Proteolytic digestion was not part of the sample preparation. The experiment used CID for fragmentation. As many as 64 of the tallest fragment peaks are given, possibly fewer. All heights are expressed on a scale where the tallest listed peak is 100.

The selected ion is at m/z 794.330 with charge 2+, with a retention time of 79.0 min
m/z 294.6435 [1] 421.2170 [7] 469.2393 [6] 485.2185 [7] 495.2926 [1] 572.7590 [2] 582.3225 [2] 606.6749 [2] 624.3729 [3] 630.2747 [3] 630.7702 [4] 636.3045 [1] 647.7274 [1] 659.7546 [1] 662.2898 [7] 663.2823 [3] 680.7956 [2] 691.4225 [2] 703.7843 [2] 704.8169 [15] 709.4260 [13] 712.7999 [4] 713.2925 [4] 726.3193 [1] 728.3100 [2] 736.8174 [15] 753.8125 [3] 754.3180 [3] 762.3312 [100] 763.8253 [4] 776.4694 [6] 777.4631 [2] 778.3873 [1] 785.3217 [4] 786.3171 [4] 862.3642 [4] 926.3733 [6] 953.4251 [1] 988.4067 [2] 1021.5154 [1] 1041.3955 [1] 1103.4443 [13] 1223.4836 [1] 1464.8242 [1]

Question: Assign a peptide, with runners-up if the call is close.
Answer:
1) DFQRDYYDRM(ox)Y [near certain]

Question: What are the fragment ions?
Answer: 421.22 y3-CH4SO+; 485.22 y3+; 630.27 b9++; 662.29 b5+; 663.28 y9++; 704.82 y10-CH4SO++; 728.31 y10-NH3++; 736.82 y10++; 762.33 p-CH4SO++; 785.32 p-H2O++; 926.37 y6+; 988.41 b7+; 1041.40 y7+; 1103.44 b8+

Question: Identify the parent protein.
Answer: Heterogeneous nuclear ribonucleoproteins C1/C2 (HNRNPC, P07910), residues 127 to 137.

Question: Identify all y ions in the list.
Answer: y3, y6, y7, y9 and y10.